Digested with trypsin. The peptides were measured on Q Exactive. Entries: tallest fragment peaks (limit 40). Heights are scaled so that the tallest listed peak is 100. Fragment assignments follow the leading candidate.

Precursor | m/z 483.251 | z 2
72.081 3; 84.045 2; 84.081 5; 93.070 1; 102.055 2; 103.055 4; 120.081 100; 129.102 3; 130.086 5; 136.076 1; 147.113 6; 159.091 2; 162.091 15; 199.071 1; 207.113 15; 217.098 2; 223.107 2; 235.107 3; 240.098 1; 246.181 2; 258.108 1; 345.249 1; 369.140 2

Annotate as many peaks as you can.
m/z 147.113: y1 +K
m/z 246.181: y2 +V
m/z 345.249: y3 +V
m/z 235.107: b2 +FS
m/z 129.102: y1-H2O
m/z 130.086: y1-NH3
m/z 217.098: b2-H2O
m/z 207.113: a2
m/z 240.098: internal EQ-H2O
m/z 258.108: internal EQ
m/z 72.081: immonium V
m/z 84.045: immonium E-H2O
m/z 84.081: immonium K-NH3
m/z 102.055: immonium E
m/z 120.081: immonium F

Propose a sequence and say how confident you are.
FSEEQVVK
Reliability: 0.99

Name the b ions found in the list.
b2.